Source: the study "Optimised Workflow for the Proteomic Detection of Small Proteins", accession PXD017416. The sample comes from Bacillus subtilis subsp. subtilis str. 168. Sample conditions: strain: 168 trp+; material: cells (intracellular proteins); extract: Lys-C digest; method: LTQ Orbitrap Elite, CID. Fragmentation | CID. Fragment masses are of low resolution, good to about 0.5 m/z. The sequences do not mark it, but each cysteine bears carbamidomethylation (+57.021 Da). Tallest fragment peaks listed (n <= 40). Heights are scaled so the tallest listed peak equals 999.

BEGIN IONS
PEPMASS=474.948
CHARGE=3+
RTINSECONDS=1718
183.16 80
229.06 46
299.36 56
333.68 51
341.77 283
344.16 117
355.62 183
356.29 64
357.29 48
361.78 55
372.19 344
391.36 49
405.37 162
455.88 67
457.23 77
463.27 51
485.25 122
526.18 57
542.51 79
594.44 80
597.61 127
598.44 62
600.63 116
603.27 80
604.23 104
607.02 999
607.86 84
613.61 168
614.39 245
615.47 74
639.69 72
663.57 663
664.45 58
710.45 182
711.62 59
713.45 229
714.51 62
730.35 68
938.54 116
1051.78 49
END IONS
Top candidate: PLERTIVEIPAGK [0.99]
Chemical formula: C64H111N17O19
Theoretical neutral mass: 1421.8242 Da
Matched intensity: 61%
Bonds covered: 7 of 12
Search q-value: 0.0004
Protein: ADP-ribose pyrophosphatase (nudF, P54570)
Position in protein: 66-78
Taxon: Bacillus subtilis
Observed mass: 1421.822 Da
Annotated peaks:
| m/z | ion |
|---|---|
| 183.16 | a2 |
| 355.62 | b6 2+ |
| 372.19 | y4 |
| 485.25 | y5 |
| 542.51 | y10 2+ |
| 607.02 | y11 2+ |
| 614.39 | y6 |
| 615.47 | y6 iso1 |
| 663.57 | y12 2+ |
| 710.45 | b6 |
| 711.62 | b6 iso1 |
| 713.45 | y7 |
| 714.51 | y7 iso1 |
| 938.54 | b8 |
| 1051.78 | b9 |